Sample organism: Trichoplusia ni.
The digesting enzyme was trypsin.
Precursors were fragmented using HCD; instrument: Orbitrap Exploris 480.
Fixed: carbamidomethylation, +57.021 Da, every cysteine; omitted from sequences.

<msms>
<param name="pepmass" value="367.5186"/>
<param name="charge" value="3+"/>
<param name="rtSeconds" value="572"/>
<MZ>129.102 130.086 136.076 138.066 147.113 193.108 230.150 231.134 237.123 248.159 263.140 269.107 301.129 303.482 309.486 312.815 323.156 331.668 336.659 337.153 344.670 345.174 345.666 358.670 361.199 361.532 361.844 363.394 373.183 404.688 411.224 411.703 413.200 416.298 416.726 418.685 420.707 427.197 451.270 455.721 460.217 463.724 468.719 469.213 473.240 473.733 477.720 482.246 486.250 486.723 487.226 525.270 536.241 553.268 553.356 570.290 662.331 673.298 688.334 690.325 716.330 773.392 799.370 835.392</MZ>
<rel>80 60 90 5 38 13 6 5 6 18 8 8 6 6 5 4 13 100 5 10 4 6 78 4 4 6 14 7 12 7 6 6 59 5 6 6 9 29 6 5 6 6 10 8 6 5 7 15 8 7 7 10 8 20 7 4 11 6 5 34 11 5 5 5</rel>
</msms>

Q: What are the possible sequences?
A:
1) HMRQHYTK	high, 99%

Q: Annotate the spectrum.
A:
| m/z | ion |
|---|---|
| 129.102 | y1-H2O |
| 130.086 | y1-NH3 |
| 136.076 | Y immonium |
| 147.113 | y1 |
| 230.150 | y2-H2O |
| 231.134 | y2-NH3 |
| 248.159 | y2 |
| 269.107 | b2 |
| 301.129 | int. HY |
| 336.659 | b5-H2O 2+ |
| 337.153 | b5-NH3 2+ |
| 345.666 | b5 2+ |
| 361.844 | prec-NH3 3+ |
| 411.224 | y3 |
| 416.726 | y6 2+ |
| 418.685 | b6-NH3 2+ |
| 427.197 | b6 2+ |
| 468.719 | b7-H2O 2+ |
| 469.213 | b7-NH3 2+ |
| 473.240 | y7-H2O 2+ |
| 473.733 | y7-NH3 2+ |
| 477.720 | b7 2+ |
| 482.246 | y7 2+ |
| 525.270 | a4 |
| 536.241 | b4-NH3 |
| 553.268 | b4 |
| 662.331 | a5 |
| 673.298 | b5-NH3 |
| 690.325 | b5 |

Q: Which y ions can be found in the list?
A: y1, y2, y3, y6 and y7.